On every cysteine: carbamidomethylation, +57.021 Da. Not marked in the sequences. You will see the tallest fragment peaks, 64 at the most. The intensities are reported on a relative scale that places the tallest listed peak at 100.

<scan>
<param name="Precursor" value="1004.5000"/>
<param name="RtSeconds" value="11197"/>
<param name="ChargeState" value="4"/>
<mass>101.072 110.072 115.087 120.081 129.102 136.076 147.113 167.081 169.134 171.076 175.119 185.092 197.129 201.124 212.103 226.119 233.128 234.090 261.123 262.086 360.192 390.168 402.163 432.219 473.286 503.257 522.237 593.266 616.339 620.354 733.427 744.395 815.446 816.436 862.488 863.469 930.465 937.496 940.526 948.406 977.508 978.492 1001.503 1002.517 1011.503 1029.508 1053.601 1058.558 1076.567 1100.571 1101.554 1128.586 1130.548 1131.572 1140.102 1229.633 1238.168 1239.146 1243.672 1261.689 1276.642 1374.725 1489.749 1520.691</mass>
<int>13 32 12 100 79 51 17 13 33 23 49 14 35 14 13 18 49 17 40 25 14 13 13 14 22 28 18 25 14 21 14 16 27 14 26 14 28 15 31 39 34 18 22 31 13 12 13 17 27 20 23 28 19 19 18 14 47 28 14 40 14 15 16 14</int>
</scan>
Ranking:
- CTTDENKVPYFNAPVYLENKEQIGKVDEIFGQLR (90%)
Chemical formula: C179H276N46O57S
Monoisotopic mass: 4013.9833 Da
Mass error: -3.1 ppm
Bonds covered: 15 of 33
Protein: H/ACA ribonucleoprotein complex subunit 1 (GAR1, Q9NY12)
Organism: Homo sapiens
Observed mass: 4013.971 Da
Residues the ladder does not order: C1-T2, T3-V8, P9-A13, P14-V15, L17-E18, N19-K20, E21-I23, G24-K25, G31-L33
Interpreted peaks: 101.072 [imm Q]; 120.081 [imm F]; 136.076 [imm Y]; 175.119 [y1]; 234.090 [a2]; 262.086 [b2]; 360.192 [internal-VPY]; 473.286 [y4]; 522.237 [internal-PYFN]; 620.354 [y5]; 733.427 [y6]; 816.436 [y14(2+)]; 862.488 [y7]; 937.496 [y16(2+)]; 948.406 [b8]; 977.508 [y8]; 1058.558 [y18(2+)]; 1076.567 [y9]; 1131.572 [y19-17(2+)]; 1140.102 [y19(2+)]; 1229.633 [y21-17(2+)]; 1238.168 [y21(2+)]; 1243.672 [y11-18]; 1261.689 [y11]

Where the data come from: The origin of the sample is Homo sapiens. Recorded for this sample: material: peripheral blood mononuclear cells; treatment: inflammatory stimulation plus dexamethasone; extract: nuclear proteins; method: Q Exactive LC-MS/MS. Proteins were subjected to digestion with trypsin. Fragmentation by HCD.